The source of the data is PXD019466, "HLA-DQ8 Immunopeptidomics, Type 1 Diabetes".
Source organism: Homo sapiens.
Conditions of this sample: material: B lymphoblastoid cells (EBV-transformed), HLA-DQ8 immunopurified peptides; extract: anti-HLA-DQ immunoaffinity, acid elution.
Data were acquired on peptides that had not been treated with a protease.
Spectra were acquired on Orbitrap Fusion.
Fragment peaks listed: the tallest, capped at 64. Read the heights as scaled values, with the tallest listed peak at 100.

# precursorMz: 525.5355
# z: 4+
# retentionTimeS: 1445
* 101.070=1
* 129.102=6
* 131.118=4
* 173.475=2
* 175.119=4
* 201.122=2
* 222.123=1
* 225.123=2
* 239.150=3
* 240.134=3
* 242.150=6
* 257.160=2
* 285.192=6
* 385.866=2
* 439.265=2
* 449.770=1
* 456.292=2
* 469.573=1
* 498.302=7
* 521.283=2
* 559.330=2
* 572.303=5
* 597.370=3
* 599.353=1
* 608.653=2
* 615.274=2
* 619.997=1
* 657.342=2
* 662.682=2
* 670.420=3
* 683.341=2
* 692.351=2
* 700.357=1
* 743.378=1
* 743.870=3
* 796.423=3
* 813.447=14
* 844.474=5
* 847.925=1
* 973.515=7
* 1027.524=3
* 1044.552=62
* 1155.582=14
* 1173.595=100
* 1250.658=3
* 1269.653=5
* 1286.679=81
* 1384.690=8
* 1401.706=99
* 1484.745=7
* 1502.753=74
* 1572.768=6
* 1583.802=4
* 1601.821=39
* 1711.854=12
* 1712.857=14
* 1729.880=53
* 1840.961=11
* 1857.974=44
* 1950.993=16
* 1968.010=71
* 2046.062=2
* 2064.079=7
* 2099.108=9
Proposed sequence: LQKQVTDLEAEREQKQR
Estimated confidence: 99%
Modified residues: none; Error: -0.1 ppm; Backbone bonds with an ion: 13 of 16; Protein match: TNFAIP3-interacting protein 1 (TNIP1, Q15025); Protein positions: 345-361; Species: Homo sapiens; Neutral mass: 2098.113 Da
Fragment matches:
y1+ +R	175.119
y4+ +QKQ	559.330
y6+ +RE	844.474
y7+ +E	973.515
y8+ +A	1044.552
y9+ +E	1173.595
y10+ +L	1286.679
y11+ +D	1401.706
y12+ +T	1502.753
y13+ +V	1601.821
y14+ +Q	1729.880
y15+ +K	1857.974
y15+++	619.997
y16+++ +Q	662.682
b2+ +LQ	242.150
b4+ +KQ	498.302
b5+ +V	597.370
b7+ +TD	813.447
y8-NH3+	1027.524
y9-H2O+	1155.582
y10-NH3+	1269.653
y11-NH3+	1384.690
y11-H2O++	692.351
y12-H2O+	1484.745
y13-H2O+	1583.802
y14-NH3+	1712.857
y15-NH3+	1840.961
y16-H2O+	1968.010
b2-NH3+	225.123
b7-NH3+	796.423
p-NH3++++	521.283
p+	2099.108
internal VT	201.122
internal QK	257.160
imm Q	101.070